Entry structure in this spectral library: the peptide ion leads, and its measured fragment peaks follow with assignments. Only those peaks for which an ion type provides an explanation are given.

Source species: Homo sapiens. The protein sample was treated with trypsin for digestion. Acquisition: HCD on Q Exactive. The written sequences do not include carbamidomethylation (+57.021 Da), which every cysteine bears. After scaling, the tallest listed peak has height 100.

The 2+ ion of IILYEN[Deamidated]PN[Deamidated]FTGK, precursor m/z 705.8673
129.1023,8.1 y1-H2O;
130.0861,3.0 y1-NH3;
136.0757,27.7 imm. Y;
147.1133,4.8 y1;
159.0771,2.0 internal TG;
199.1806,100.0 a2;
204.1348,5.9 y2;
213.0871,4.4 internal N[Deamidated]P;
227.1754,76.4 b2;
249.1599,22.3 internal LY-CO;
277.1540,11.0 internal LY;
293.1127,3.7 internal YE;
305.1818,12.4 y3;
340.2597,12.9 b3;
360.1558,3.0 internal PN[Deamidated]F;
390.2396,2.2 internal ILY;
406.1975,2.8 internal LYE;
408.1398,3.7 internal YEN[Deamidated];
452.2507,22.8 y4;
461.2041,2.7 internal PN[Deamidated]FT;
518.2267,2.2 internal PN[Deamidated]FTG;
521.2245,2.8 internal LYEN[Deamidated];
536.2358,4.6 y9 2+;
567.2811,7.5 y5;
646.3211,9.4 y6-H2O;
664.3301,97.8 y6;
761.3466,2.8 y7-H2O;
779.3559,12.9 y7;
890.3885,4.7 y8-H2O;
908.3988,17.9 y8;
1071.4647,23.5 y9;
1184.5466,26.7 y10;
1297.6385,2.2 y11
Posterior probability: 99%